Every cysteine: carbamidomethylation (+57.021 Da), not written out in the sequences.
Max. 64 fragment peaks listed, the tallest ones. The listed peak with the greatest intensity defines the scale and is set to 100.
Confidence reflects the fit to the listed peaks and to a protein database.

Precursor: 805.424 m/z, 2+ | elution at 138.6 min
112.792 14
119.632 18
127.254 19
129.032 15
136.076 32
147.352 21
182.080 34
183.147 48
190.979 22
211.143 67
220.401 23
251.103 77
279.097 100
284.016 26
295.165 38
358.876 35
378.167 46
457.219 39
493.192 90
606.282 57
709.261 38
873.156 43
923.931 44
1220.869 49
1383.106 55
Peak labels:
mz,ion
182.080,y1 +Y
295.165,y2 +I
279.097,b2 +DY
378.167,b3 +V
493.192,b4 +D
606.282,b5 +I
251.103,a2
183.147,PI-CO internal
211.143,PI internal
136.076,imm(Y)
Possible sequences: {"DYVDIVEIGTPIIY": 0.90}
PTMs: none
Molecular formula: C76H116N14O24
Intensity explained: 56%
Bonds covered: 6 of 13
Organism: Staphylococcus aureus
Order taken from the database: D1-Y2, V6-I12

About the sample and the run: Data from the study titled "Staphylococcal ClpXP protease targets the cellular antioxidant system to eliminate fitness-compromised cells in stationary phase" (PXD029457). The specimen is from Staphylococcus aureus. The protease here was trypsin. The mass spectrometer was Orbitrap Fusion Lumos.